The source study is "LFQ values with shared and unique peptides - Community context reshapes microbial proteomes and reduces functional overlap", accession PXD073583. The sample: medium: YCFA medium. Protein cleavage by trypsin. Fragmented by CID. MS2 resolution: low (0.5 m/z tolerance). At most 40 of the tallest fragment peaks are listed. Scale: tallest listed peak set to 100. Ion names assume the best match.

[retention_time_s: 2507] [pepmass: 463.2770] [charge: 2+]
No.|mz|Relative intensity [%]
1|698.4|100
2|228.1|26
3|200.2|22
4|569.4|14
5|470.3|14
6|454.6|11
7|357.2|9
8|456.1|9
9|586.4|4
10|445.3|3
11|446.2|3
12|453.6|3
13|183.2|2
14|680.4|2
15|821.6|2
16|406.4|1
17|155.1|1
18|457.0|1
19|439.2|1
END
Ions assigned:
y4: 470.3
y5: 569.4
y6: 698.4
b2: 228.1
b3: 357.2
b4: 456.1
y6-H2O: 680.4
a2: 200.2
prec-H2O++: 454.6
b4 iso1: 457.0
Top hit: NIEVPVVR - 0.99
Chemical formula: C41H72N12O12 | Calculated monoisotopic mass: 924.5393 Da | Precursor mass error: +0.2 ppm | Backbone bonds with an ion: 3 of 7 | Protein: non-reducing end alpha-L-arabinofuranosidase (SAMN02745229_01022, A0A1M5WEP8) | Location: 59-66 | Taxon: Butyrivibrio fibrisolvens | Precursor neutral mass: 924.539 Da